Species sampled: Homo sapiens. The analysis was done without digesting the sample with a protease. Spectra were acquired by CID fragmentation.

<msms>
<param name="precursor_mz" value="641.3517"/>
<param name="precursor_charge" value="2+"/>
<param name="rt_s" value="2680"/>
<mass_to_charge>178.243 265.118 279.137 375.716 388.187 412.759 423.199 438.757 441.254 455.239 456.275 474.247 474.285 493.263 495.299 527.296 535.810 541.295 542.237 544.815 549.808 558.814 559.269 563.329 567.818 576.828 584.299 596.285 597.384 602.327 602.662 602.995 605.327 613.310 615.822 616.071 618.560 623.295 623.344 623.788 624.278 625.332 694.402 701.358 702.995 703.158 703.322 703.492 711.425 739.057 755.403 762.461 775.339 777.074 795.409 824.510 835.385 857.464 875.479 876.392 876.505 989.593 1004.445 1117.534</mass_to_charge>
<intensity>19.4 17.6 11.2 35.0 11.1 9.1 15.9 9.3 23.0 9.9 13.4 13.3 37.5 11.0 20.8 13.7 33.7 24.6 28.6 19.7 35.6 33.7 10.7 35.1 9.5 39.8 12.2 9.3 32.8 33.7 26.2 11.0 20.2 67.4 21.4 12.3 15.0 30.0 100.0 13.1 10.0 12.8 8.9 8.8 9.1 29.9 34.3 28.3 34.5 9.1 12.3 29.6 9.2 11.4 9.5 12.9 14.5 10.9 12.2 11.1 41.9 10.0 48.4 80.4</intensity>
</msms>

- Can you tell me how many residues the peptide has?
  Residue count: 10.

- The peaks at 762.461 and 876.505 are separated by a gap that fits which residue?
  It works out to 114.044, which fits asparagine (N) (residue mass 114.043).

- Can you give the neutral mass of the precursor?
  From (m/z − 1.00728) × 2 we get 1280.689 Da.

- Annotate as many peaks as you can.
  563.33: y4, 762.46: y6, 876.51: y7, 438.76: y7++, 989.59: y8, 495.30: y8++, 576.83: y9++, 875.48: b7, 558.81: b9++, 388.19: b3-H2O, 701.36: b6-H2O, 857.46: b7-H2O, 493.26: b8-H2O++, 549.81: b9-H2O++, 265.12: a2

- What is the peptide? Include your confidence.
  - EYLNKARQLF	99%